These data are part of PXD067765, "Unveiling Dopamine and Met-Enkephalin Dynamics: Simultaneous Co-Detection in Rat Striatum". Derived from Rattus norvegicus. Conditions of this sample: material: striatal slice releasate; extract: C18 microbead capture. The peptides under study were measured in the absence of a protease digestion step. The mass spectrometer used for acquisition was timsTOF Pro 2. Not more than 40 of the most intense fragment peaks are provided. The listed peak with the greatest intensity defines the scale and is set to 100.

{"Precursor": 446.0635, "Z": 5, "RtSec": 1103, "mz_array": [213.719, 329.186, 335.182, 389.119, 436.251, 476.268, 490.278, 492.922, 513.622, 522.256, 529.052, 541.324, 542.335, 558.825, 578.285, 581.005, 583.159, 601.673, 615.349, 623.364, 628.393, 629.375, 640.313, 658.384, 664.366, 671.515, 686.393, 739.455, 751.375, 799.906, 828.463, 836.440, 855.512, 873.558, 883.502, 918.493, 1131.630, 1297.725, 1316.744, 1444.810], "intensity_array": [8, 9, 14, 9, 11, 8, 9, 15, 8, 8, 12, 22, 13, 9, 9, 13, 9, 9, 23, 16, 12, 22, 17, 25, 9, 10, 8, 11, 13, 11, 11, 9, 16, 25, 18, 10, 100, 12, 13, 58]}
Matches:
1. LAIKDIKEAIEEVKTRTIR (confidence 0.90)
Modified residues: none | Monoisotopic mass: 2225.3107 Da | Precursor error: -13.3 ppm | Intensity explained: 45% | Bond coverage: 5 of 18 | Organism: Rattus norvegicus | Measured neutral mass: 2225.281 Da
Marked peaks:
541.324 b5
542.335 b5 M+1
628.393 y5-H2O
629.375 y5-NH3
658.384 y11++
873.558 y7
1131.630 y9
1297.725 y11-H2O
1444.810 y12